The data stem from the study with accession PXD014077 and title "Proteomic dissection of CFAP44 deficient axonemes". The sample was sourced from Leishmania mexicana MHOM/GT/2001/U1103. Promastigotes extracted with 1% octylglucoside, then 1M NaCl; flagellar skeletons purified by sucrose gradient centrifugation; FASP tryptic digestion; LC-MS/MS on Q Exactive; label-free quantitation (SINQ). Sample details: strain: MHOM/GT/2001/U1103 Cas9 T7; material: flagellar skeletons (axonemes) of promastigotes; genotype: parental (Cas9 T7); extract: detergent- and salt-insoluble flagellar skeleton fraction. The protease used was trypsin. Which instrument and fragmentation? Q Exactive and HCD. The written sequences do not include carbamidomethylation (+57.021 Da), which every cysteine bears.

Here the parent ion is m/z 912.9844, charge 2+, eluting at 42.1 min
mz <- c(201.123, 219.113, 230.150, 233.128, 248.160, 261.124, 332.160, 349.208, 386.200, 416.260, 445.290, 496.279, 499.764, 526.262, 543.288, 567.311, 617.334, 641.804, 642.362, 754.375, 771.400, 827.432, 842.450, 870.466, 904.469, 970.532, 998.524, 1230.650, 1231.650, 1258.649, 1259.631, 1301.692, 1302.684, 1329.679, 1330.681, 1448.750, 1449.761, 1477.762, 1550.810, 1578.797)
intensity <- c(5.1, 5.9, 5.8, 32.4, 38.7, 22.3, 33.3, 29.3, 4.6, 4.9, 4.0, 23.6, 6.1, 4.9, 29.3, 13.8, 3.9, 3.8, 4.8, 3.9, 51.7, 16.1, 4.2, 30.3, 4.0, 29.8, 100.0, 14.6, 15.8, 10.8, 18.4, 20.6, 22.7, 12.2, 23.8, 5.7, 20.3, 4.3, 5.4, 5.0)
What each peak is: 201.123 b2, 219.113 AF internal, 230.150 y2-H2O, 233.128 PY-CO internal, 248.160 y2, 261.124 PY internal, 332.160 PYA internal, 349.208 y3, 496.279 y4, 499.764 b9^2, 526.262 b5-NH3, 543.288 b5, 567.311 y5, 642.362 b6, 754.375 b7-NH3, 771.400 b7, 827.432 y7, 870.466 b8, 904.469 precursor-NH3^2, 970.532 a9, 998.524 b9, 1230.650 a11, 1231.650 a11 isotope, 1258.649 b11, 1301.692 a12, 1302.684 a12 isotope, 1329.679 b12
Call: VTRADVEVQPYAFTTK (0.90)
Formula: C82H129N21O26 | Precursor mass error: +6.8 ppm | Matched intensity: 84% | Bonds covered: 10 of 15 | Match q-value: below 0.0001 | Protein's organism: Leishmania mexicana | Observed mass: 1823.954 Da | Order not fixed by the main ion series: V1-T2, R3-D5, P10-Y11, T15-K16